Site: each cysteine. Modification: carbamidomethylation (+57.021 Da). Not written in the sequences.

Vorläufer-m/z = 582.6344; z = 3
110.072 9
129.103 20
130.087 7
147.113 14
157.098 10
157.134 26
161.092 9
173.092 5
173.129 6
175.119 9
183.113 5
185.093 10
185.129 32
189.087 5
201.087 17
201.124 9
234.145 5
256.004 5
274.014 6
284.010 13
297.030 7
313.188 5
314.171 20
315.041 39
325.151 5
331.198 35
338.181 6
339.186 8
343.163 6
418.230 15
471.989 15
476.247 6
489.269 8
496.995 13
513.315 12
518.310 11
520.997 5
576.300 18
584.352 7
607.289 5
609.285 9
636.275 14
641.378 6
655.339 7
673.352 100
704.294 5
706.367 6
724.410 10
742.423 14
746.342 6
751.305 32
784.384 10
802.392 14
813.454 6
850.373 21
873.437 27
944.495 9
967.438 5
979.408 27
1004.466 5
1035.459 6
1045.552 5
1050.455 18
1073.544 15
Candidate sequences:
- RKIDAGTMAEPSASPSK: 99%
Mods: none; Calculated mass: 1744.8778 Da; Precursor mass error: +2.1 ppm; Explained intensity: 51%; Species: Homo sapiens; Order taken from the database: R1-D4
Peak identities: {"y7": 673.352, "y3": 331.198, "y9": 873.437, "y3-NH3": 314.171, "y1-H2O": 129.103, "y6": 576.300, "internal AE": 201.087, "b10": 1073.544, "y4": 418.230, "y1": 147.113, "b7": 742.423, "y8": 802.392, "b4": 513.315, "internal PS": 185.093, "y8-H2O": 784.384, "y3-H2O 2+": 157.098, "b7-H2O": 724.410, "b9": 944.495, "y5": 489.269, "b5": 584.352, "y1-NH3": 130.087, "y7-H2O": 655.339, "internal PSAS": 343.163, "b6": 641.378, "y2": 234.145, "y3-H2O": 313.188, "internal AE-CO": 173.092, "a10": 1045.552, "y10": 1004.466}

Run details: Species of origin: Homo sapiens. The sample: strain: HEK293T; material: cells; method: Q Exactive, data-dependent MS/MS. Proteolytic enzyme: trypsin. Dissociation method: HCD.